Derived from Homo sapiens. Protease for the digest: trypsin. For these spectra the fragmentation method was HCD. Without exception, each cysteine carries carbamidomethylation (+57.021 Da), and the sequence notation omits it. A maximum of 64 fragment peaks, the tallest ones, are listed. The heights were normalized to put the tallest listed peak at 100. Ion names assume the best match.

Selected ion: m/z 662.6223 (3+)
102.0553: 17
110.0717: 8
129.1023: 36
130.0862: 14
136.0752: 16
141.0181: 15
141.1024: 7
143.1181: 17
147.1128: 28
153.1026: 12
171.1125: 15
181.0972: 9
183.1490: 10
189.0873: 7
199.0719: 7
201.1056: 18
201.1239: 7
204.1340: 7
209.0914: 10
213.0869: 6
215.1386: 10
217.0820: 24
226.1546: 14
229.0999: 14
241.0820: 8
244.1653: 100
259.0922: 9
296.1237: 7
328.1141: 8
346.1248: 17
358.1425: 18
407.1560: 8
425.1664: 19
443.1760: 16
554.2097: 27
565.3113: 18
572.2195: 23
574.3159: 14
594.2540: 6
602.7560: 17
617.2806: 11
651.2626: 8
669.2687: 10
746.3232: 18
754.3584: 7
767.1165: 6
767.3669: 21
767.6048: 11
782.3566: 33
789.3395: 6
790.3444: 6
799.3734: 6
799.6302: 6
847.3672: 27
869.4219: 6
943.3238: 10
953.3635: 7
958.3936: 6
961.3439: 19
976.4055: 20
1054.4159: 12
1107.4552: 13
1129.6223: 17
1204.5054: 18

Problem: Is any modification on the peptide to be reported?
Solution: None.

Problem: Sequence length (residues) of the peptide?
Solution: 17 amino acid residues.

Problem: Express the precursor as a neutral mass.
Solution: Subtract 1.00728 from the m/z and multiply the result by 3: 1984.845 Da.

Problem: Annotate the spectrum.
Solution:
- 147.1128: y1 +K
- 244.1653: y2 +P
- 617.2806: y5 +EED
- 746.3232: y6 +E
- 847.3672: y7 +T
- 976.4055: y8 +E
- 1107.4552: y9 +M
- 1204.5054: y10 +P
- 602.7560: y10++
- 443.1760: b4
- 572.2195: b5 +E
- 669.2687: b6 +P
- 782.3566: b7 +L
- 129.1023: y1-H2O
- 130.0862: y1-NH3
- 226.1546: y2-H2O
- 958.3936: y8-H2O
- 209.0914: b2-H2O
- 296.1237: b3-H2O
- 425.1664: b4-H2O
- 554.2097: b5-H2O
- 651.2626: b6-H2O
- 102.0553: a1
- 754.3584: a7
- 189.0873: internal SE-CO
- 199.0719: internal SE-H2O
- 201.1056: internal PM-CO
- 213.0869: internal DP
- 217.0820: internal SE
- 229.0999: internal PM
- 241.0820: internal EE-H2O
- 259.0922: internal EE
- 328.1141: internal SEE-H2O
- 346.1248: internal SEE
- 358.1425: internal PME

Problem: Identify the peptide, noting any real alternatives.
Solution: {"EPSEEPLPMETEEEDPK": "99%"}

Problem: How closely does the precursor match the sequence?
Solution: Taking 662.6226 as the calculated m/z, the error equals -0.4 ppm.